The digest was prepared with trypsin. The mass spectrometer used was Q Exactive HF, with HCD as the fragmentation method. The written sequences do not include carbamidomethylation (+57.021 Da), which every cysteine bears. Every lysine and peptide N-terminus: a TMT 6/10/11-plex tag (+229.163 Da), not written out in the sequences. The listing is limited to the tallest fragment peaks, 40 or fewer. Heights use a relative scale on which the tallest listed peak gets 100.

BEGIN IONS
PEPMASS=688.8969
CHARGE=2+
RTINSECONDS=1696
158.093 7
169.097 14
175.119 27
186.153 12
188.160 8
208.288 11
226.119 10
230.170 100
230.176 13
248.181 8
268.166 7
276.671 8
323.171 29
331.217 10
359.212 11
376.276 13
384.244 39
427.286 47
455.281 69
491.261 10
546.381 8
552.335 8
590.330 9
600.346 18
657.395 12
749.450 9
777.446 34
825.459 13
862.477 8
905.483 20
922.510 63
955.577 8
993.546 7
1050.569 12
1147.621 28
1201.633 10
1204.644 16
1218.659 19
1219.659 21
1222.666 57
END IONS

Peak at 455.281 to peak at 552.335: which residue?
Subtraction gives 97.054, which matches the residue mass of proline (P) (97.053).

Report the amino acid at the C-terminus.
It is arginine (R).

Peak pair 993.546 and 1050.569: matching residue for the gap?
With a residue mass of 57.021, glycine (G) matches the gap of 57.023.

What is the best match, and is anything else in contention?
PGAPPQPAVSAR
ID confidence: secure

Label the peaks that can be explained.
[(158.093, "y1-NH3"), (169.097, "int. AP"), (175.119, "y1"), (226.119, "int. PQ"), (230.170, "cleaved tag"), (268.166, "int. PAV"), (323.171, "int. PPQ"), (384.244, "b2"), (427.286, "a3"), (455.281, "b3"), (491.261, "int. PPQPA"), (552.335, "b4"), (590.330, "int. PPQPAV"), (600.346, "y6"), (749.450, "a6"), (777.446, "b6"), (825.459, "y8"), (905.483, "y9-NH3"), (922.510, "y9"), (993.546, "y10"), (1050.569, "y11")]

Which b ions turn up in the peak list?
b2, b3, b4 and b6.

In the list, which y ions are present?
y1, y6, y8, y9, y10 and y11.